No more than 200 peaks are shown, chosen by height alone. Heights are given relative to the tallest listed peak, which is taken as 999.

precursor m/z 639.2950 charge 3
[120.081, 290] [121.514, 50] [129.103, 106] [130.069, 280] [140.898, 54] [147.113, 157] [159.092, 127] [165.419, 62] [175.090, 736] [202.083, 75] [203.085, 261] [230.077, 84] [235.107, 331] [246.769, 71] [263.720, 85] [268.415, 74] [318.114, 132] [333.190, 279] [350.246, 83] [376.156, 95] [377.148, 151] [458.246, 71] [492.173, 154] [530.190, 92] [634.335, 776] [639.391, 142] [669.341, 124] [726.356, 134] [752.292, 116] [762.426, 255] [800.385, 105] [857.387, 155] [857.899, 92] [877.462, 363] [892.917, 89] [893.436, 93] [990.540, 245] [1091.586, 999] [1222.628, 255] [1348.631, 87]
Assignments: 147.113 (y1), 333.190 (y2), 634.335 (y5), 762.426 (y6), 877.462 (y7), 990.540 (y8), 1091.586 (y9), 1222.628 (y10), 669.341 (y11++), 726.356 (y12++), 857.387 (y14++), 892.917 (y15++), 203.085 (b2), 318.114 (b3), 129.103 (y1-H2O), 175.090 (a2), 202.083 (internal ND-CO), 230.077 (internal ND), 377.148 (internal DFN), 492.173 (internal DFND), 120.081 (imm. F), 159.092 (imm. W)
Likeliest peptide: MADFNDMTIDKPGFWK
Estimated probability: 0.99
Lower-ranked matches: none in contention
Molecular formula: C87H126N20O25S2
Calculated monoisotopic mass: 1914.8644 Da
Precursor mass error: -0.7 ppm
Share of listed intensity explained: 75%
Source protein: Alanine--tRNA ligase (LOC113504918, A0A7E5WRG9)
Protein positions: 449-464
Protein's organism: Trichoplusia ni
Measured neutral mass: 1914.863 Da

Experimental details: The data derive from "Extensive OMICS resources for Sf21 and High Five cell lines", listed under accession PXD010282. The study's record names Spodoptera frugiperda and Trichoplusia ni. Conditions of this sample: strain: High Five; material: cells; extract: tryptic peptides, high pH reversed-phase prefractionated; method: MaxQuant Andromeda peak list, HCD FTMS. enzyme=trypsin. Fragment m/z values are singly charged equivalents where a charge could be assigned, and as recorded otherwise.